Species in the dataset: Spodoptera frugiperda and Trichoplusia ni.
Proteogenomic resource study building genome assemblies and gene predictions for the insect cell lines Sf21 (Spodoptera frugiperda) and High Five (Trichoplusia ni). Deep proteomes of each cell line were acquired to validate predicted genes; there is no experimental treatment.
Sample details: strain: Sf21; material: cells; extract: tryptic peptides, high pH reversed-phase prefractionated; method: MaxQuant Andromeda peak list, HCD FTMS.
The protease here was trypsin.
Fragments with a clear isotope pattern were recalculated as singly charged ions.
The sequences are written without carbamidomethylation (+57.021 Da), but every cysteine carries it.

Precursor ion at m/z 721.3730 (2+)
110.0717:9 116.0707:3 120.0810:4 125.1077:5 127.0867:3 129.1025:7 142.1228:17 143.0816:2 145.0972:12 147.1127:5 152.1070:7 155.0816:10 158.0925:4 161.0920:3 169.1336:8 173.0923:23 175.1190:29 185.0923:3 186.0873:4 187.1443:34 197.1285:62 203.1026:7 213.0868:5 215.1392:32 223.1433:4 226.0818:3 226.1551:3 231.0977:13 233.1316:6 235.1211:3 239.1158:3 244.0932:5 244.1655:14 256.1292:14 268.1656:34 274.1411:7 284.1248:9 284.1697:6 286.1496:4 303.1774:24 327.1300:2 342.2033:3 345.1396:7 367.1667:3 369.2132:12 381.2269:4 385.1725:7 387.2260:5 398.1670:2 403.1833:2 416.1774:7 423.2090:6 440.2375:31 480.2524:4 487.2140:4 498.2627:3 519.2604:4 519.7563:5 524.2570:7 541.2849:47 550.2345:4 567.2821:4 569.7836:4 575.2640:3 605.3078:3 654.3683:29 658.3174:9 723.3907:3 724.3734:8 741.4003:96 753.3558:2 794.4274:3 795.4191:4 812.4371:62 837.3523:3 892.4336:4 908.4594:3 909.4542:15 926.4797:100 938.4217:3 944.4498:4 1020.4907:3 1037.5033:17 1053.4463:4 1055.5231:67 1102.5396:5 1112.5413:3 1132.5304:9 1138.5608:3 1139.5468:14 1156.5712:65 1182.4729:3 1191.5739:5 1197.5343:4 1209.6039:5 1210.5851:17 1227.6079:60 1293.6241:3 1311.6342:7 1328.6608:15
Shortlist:
1. LTATENASLTHQR, almost certain
Monoisotopic mass: 1440.7321 Da | Intensity explained: 82% | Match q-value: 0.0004 | Observed mass: 1440.731 Da | Order not fixed by the main ion series: none
Assignments: 110.0717 = imm. H; 145.0972 = int. TA-28; 155.0816 = int. TA-18; 158.0925 = y1-17; 173.0923 = int. TA; 175.1190 = y1; 186.0873 = int. NA; 187.1443 = a2; 197.1285 = b2-18; 203.1026 = int. TE-28; 213.0868 = int. TE-18; 215.1392 = b2; 226.0818 = int. EN-18; 231.0977 = int. TE; 239.1158 = int. TH; 244.0932 = int. EN; 256.1292 = int. TAT-18; 268.1656 = b3-18; 274.1411 = int. TAT; 286.1496 = y2-17; 303.1774 = y2; 327.1300 = int. TEN-18; 345.1396 = int. TEN; 369.2132 = b4-18; 387.2260 = b4; 403.1833 = int. TATE; 416.1774 = int. ATEN; 423.2090 = y3-17; 440.2375 = y3; 519.2604 = y9-18^2; 519.7563 = y9-17^2; 524.2570 = y4-17; 541.2849 = y4; 569.7836 = y10-18^2; 605.3078 = y11-18^2; 654.3683 = y5; 723.3907 = y6-18; 724.3734 = y6-17; 741.4003 = y6; 794.4274 = y7-18; 812.4371 = y7; 909.4542 = y8-17; 926.4797 = y8; 1037.5033 = y9-18; 1055.5231 = y9; 1138.5608 = y10-18; 1156.5712 = y10; 1209.6039 = y11-18; 1210.5851 = y11-17; 1227.6079 = y11; 1311.6342 = y12-17; 1328.6608 = y12